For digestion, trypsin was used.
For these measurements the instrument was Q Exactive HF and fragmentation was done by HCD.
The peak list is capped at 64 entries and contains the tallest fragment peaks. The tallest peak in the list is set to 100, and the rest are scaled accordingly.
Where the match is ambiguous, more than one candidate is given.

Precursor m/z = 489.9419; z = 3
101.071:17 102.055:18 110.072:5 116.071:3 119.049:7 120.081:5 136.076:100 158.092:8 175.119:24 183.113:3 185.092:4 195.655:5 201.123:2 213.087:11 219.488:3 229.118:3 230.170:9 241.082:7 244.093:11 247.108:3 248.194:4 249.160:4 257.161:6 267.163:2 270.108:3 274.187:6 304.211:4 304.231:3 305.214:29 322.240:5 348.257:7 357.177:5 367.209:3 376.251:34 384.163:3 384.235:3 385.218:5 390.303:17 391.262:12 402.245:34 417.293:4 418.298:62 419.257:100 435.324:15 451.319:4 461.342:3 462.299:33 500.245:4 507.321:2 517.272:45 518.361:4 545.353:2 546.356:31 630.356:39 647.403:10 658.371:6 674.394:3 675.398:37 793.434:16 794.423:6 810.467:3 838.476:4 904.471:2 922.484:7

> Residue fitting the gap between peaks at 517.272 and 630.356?
The residue matching the gap of 113.084 is leucine or isoleucine (L/I), residue mass 113.084.

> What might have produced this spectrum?
(+304.21)-LQEYLDQVR, 99%

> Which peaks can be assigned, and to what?
175.119	y1
274.187	y2
402.245	y3
517.272	y4
630.356	y5
418.298	b1
546.356	b2
675.398	b3
158.092	y1-17
257.161	y2-17
384.235	y3-18
385.218	y3-17
500.245	y4-17
658.371	b3-17
390.303	a1
518.361	a2
647.403	a3
201.123	internal-LD-28
229.118	internal-LD
244.093	internal-DQ
357.177	internal-LDQ
101.071	Q immonium
102.055	E immonium
136.076	Y immonium
305.214	cleaved tag